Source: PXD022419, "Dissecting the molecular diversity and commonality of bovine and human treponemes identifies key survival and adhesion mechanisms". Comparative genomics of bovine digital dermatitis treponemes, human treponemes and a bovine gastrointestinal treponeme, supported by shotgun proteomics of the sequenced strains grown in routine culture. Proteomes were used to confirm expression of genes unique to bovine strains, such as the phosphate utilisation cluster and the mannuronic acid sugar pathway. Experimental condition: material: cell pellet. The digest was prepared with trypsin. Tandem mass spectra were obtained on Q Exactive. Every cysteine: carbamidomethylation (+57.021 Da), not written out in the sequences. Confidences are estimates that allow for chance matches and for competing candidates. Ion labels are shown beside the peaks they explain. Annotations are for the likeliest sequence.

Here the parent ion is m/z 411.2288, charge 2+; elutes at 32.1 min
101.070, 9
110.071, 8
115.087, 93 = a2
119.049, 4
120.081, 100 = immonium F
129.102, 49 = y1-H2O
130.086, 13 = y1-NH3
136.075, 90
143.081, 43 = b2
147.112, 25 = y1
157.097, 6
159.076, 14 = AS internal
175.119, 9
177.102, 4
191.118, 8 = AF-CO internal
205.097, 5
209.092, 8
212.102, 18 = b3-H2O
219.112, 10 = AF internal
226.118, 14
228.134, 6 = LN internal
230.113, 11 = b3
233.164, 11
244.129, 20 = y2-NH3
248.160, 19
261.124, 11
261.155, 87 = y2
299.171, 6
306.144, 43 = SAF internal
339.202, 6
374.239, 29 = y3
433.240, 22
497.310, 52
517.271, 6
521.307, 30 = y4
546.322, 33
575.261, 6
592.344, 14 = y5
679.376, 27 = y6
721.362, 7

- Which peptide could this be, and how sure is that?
  AASAFLNK 0.99

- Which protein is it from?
  4-alpha-glucanotransferase (HMPREF9195_01027, A0AA87NR54, Treponema medium), residues 119 to 126.